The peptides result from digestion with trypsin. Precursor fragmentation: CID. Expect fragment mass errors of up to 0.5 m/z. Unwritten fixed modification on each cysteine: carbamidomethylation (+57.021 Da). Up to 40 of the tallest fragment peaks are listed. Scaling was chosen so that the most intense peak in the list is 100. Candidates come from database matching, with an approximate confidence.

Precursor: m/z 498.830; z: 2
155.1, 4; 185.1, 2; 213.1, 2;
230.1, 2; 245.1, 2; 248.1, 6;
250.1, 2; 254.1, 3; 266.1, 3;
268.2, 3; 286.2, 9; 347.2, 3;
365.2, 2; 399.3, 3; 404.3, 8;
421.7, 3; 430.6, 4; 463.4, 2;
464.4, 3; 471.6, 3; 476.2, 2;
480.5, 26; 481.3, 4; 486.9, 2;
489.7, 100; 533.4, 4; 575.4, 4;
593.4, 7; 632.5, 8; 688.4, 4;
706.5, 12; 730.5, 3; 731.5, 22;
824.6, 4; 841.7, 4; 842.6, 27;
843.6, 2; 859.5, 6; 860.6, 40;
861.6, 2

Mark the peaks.
y1 155.1 | y3 404.3 | y4 533.4 | y5 632.5 | y6 731.5 | y7 860.6 | b2 266.1 | b3 365.2 | b4 464.4 | b5 593.4 | b6 706.5 | b7 842.6 | b2-18 248.1 | b3-18 347.2 | b5-18 575.4 | b6-18 688.4 | b7-18 824.6 | precursor-18(2+) 489.7 | y7 13C 861.6

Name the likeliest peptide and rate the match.
K[Label:13C(6)15N(2)]EVVELK[Label:13C(6)15N(2)]K[Label:13C(6)15N(2)], probability 99%

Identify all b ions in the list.
b2, b3, b4, b5, b6 and b7.

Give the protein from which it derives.
Small ribosomal subunit protein uS2 (rpsB, A6QGF6), residues 132 to 139.